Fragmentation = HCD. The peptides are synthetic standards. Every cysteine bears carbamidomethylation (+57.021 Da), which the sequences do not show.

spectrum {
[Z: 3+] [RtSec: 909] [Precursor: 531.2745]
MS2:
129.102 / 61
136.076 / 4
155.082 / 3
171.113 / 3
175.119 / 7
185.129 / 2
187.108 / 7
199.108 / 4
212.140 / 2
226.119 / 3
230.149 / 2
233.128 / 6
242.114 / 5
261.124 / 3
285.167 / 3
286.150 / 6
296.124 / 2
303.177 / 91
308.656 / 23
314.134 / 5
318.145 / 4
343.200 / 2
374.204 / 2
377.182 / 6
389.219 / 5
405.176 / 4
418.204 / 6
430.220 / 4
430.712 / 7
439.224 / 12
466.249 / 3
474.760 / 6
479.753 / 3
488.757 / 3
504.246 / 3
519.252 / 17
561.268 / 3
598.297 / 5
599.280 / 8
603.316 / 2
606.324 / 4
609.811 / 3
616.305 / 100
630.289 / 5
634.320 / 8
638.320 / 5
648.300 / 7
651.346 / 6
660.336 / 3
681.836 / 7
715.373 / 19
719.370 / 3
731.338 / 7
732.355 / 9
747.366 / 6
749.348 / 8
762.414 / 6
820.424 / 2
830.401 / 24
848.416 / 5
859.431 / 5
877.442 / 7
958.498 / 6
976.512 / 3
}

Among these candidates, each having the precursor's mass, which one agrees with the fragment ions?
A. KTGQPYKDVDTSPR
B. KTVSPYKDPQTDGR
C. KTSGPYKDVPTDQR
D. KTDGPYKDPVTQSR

Option C. Matched b and y ion counts: 4 for A, 4 for B, 22 for C and 4 for D.

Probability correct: 0.99
Peaks accounted for: 175.12 y1, 303.18 y2, 418.20 y3, 519.25 y4, 616.31 y5, 308.66 y5^2+, 715.37 y6, 830.40 y7, 958.50 y8, 479.75 y8^2+, 609.81 y10^2+, 638.32 y11^2+, 681.84 y12^2+, 732.36 y13^2+, 230.15 b2, 374.20 b4, 634.32 b6, 762.41 b7, 877.44 b8, 439.22 b8^2+, 976.51 b9, 488.76 b9^2+, 285.17 y2-H2O, 286.15 y2-NH3, 598.30 y5-H2O, 599.28 y5-NH3, 212.14 b2-H2O, 859.43 b8-H2O, 430.22 b8-H2O^2+, 430.71 b8-NH3^2+, 606.32 a6, 155.08 internal-GP, 171.11 internal-PT-CO, 199.11 internal-PT, 233.13 internal-PY-CO, 242.11 internal-SGP, 261.12 internal-PY, 296.12 internal-PTD-H2O, 314.13 internal-PTD, 318.15 internal-GPY, 343.20 internal-KDV, 389.22 internal-PYK, 405.18 internal-SGPY, 504.25 internal-PYKD, 603.32 internal-PYKDV, 136.08 imm. Y